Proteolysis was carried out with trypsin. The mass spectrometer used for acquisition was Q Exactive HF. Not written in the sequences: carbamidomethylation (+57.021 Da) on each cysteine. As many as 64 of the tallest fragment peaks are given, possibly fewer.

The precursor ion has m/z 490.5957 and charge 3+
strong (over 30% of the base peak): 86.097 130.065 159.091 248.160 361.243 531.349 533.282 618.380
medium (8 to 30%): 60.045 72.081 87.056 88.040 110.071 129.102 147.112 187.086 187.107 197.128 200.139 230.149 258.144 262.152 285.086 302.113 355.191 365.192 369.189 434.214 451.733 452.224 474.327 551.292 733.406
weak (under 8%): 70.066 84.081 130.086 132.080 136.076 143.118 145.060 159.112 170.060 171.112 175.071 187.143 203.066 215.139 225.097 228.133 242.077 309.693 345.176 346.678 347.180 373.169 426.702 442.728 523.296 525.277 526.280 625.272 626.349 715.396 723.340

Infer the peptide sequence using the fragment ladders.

Precursor at m/z 490.5957 and 3+, hence neutral mass 1468.765 Da.

Take water plus a proton (19.018) as the start and read the y series from the C-terminus:
y1 147.112: +128.094 = K
y2 248.160: +101.048 = T
y3 361.243: +113.083 = L/I
y4 474.327: +113.084 = L/I
y5 531.349: +57.022 = G
y6 618.380: +87.031 = S
y7 733.406: +115.026 = D
From the last y ion up to MH+: 736.37 = a gap (residues unknown)

The b series is read from the N-terminus and starts from a proton (1.007):
b2 228.133: +227.126 = a gap that could be A + R, or L/I + N, or Q + V
b3 365.192: +137.059 = H
b4 452.224: +87.032 = S
b5 551.292: +99.068 = V

Between the cleavages of b 551.292 and y 733.406, by the precursor mass: 186.08 = W

So far the sequence reads [gap 227.126]HSVWDSGLLTK, with masses in place of the unread parts. Any L could be I.

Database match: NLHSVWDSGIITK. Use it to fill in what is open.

227.126 Da is NL, whose residues add up to 227.127.
The whole peptide comes to 1468.767 Da, against 1468.765 measured.

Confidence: almost certain, 99%
Fragment assignments: 60.045: Imm-S | 72.081: Imm-V | 84.081: Imm-K-17 | 86.097: Imm-L/I | 87.056: a_1 | 88.040: Imm-D | 110.071: Imm-H | 129.102: y_1-18 | 130.086: y_1-17 | 143.118: int(GI-28) | 145.060: int(SG) | 147.112: y_1 | 159.091: Imm-W | 159.112: int(SV-28) | 171.112: int(GI) | 175.071: int(DS-28) | 187.107: int(SV) | 187.143: int(IT-28) | 197.128: int(IT-18) | 200.139: a_2 | 203.066: int(DS) | 215.139: int(IT) | 225.097: int(HS) | 228.133: b_2 | 230.149: y_2-18 | 248.160: y_2 | 258.144: int(SGI) | 302.113: int(WD) | 309.693: y_6(2+) | 347.180: b_3-18 | 361.243: y_3 | 365.192: b_3 | 369.189: b_6(2+) | 373.169: int(DSGI) | 426.702: b_7(2+) | 434.214: b_4-18 | 451.733: y_8-17(2+) | 452.224: b_4 | 474.327: y_4 | 523.296: a_5 | 531.349: y_5 | 533.282: b_5-18 | 551.292: b_5 | 618.380: y_6 | 715.396: y_7-18 | 733.406: y_7